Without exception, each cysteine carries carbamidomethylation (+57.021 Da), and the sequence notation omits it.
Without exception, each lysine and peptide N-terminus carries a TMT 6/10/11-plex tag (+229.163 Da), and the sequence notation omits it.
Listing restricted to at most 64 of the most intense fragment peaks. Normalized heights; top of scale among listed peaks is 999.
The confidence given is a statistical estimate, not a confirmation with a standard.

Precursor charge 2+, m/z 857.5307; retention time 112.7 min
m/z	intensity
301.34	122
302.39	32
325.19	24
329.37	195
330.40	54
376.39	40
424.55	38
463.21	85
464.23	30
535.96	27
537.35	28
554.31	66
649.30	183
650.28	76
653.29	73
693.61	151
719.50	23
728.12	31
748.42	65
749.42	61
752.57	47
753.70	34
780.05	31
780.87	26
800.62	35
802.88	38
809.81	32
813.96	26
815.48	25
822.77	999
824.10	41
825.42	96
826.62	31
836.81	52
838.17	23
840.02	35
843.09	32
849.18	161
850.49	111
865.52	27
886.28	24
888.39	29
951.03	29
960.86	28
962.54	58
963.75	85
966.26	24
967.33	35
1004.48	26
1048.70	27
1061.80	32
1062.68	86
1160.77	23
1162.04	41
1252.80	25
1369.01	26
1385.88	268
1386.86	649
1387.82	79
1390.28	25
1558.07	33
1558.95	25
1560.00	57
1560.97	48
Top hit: VPGAVVLTVGESK 0.99
Molecular formula: C72[13C]8H138N16[15N]2O22; Monoisotopic mass: 1713.0442 Da; Precursor mass error: +1.5 ppm; From protein: tRNA-splicing endonuclease positive effector (PAPYR_10549, A0ABQ8U5S2); Position in protein: 1738-1750; Residues the ladder does not order: P2-A4, G10-E11
Fragment ions:
301.34	a1
329.37	b1
376.39	y1
463.21	y2
464.23	y2 M+1
554.31	b4
649.30	y4
650.28	y4 M+1
653.29	b5
693.61	y12 2+
748.42	y5
752.57	b6
865.52	b7
962.54	y7
1061.80	y8
1160.77	y9
1385.88	y12

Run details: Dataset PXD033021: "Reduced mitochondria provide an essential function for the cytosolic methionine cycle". The sample material stems from Paratrimastix pyriformis. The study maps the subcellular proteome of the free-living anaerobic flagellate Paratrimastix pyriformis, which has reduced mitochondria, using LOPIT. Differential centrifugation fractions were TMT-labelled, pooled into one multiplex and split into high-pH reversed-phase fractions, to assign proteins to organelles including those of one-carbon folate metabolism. Sample details: material: cells; tmt channels: differential centrifugation subcellular fractions (LOPIT). Digestion protease: trypsin. Which instrument and fragmentation? Orbitrap Fusion and CID. Expect fragment mass errors of up to 0.5 m/z.